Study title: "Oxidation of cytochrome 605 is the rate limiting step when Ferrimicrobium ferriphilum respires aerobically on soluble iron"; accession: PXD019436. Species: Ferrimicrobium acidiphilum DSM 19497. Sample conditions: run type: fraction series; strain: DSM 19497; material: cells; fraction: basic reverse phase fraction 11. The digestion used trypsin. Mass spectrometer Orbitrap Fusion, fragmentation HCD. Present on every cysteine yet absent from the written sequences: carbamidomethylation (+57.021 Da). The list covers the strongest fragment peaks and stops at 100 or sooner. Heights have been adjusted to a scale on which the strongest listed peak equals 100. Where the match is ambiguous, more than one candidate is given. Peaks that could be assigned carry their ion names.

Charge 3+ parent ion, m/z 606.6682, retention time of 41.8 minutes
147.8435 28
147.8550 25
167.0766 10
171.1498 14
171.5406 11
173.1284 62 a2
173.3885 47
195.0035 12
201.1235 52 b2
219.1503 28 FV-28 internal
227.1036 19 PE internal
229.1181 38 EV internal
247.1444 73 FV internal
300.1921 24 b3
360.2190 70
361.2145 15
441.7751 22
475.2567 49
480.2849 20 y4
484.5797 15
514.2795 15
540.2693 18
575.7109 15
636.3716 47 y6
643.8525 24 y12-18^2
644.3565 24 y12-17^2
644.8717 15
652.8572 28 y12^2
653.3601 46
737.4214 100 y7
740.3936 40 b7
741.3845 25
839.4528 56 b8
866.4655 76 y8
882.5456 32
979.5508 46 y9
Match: SLVVDPEVLETGVSFVK, very strong
Explained intensity: 61%
Source protein: 3-hydroxybutyryl-CoA dehydrogenase (fadB22, A0A0D8FUY7)
Precursor neutral mass: 1816.983 Da